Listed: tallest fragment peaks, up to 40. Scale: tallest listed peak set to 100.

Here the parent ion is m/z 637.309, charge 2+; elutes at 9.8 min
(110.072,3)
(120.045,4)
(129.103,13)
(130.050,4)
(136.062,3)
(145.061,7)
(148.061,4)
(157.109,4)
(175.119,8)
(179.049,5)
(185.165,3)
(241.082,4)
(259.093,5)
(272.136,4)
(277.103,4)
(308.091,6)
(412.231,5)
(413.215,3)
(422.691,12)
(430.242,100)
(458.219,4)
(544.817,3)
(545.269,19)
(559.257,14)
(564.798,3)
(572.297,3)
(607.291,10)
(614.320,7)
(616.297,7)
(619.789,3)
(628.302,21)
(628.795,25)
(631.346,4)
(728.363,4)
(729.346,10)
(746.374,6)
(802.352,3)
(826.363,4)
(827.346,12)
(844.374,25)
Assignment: (ac)-MQRRDDPASR
How sure: high, 99%
Could also be: nothing close
Mods: acetylation on the N-terminus; Share of listed intensity explained: 68%; Backbone bonds with an ion: 5 of 9; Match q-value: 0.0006; Measured neutral mass: 1272.603 Da; Order not fixed by the main ion series: M1-R3, P7-S9
Matched peaks:
  157.109 y_1-H2O
  175.119 y_1
  272.136 internal-RD
  412.231 y_4-H2O
  413.215 y_4-NH3
  422.691 b_6^2
  430.242 y_4
  458.219 b_3
  545.269 y_5
  614.320 b_4
  628.302 p-H2O^2
  628.795 p-NH3^2
  729.346 b_5
  826.363 b_6-H2O
  827.346 b_6-NH3
  844.374 b_6

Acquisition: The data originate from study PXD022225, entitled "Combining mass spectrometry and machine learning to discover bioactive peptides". The biological source of the sample is Mus musculus. Heat-stabilized tissue extracted with 0.5% acetic acid or 6 M urea, 10 kDa MWCO filtration, C8 StageTips, no reduction/alkylation; nano-LC C18 160 min gradient on Q Exactive/QE HF, top6 HCD DDA. Protease digestion: not performed. The fragmentation method was HCD.